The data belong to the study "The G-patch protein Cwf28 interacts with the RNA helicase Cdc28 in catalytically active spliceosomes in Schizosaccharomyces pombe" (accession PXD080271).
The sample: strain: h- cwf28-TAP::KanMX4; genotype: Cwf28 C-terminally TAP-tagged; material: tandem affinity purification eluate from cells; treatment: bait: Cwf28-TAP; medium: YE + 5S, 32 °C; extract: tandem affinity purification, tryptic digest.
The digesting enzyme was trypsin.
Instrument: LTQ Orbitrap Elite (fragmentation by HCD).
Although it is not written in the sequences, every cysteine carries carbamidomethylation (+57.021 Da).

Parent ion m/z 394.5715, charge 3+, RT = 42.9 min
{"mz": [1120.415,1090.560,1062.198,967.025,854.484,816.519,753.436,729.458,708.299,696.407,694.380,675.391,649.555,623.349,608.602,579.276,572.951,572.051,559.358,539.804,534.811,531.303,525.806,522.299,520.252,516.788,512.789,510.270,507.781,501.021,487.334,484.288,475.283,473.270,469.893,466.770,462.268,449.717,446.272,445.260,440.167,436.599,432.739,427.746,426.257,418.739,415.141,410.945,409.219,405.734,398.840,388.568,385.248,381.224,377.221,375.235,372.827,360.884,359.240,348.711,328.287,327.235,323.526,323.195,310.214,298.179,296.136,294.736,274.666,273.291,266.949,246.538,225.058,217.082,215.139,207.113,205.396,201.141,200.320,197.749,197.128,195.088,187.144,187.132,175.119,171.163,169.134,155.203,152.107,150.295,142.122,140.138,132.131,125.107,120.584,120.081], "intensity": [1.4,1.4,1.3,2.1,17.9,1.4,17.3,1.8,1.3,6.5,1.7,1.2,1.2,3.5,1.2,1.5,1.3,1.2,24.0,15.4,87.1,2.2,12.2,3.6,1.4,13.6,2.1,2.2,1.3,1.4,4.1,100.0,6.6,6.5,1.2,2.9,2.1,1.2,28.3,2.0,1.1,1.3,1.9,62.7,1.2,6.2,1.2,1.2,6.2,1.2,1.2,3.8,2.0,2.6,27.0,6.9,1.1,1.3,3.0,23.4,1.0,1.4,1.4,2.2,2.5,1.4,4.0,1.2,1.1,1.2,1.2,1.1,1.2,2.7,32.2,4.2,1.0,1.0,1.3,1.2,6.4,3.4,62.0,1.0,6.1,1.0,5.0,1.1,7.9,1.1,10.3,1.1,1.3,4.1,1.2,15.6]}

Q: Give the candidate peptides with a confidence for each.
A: LTLTGHIATVR (confident, 99%)

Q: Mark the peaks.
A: 484.288 is y9++, 534.811 is y10++, 427.746 is y8++, 187.144 is a2, 215.139 is b2, 446.272 is y4, 377.221 is y7++, 559.358 is y5, 348.711 is y6++, 854.484 is y8, 753.436 is y7, 525.806 is y10-H2O++, 375.235 is y3, 475.283 is y9-H2O++, 197.128 is b2-H2O, 409.219 is LTGH internal, 418.739 is y8-H2O++, 175.119 is y1, 296.136 is TGH internal, 388.568 is precursor-H2O+++, 623.349 is b6, 195.088 is GH internal, 310.214 is b3-H2O, 323.195 is y9+++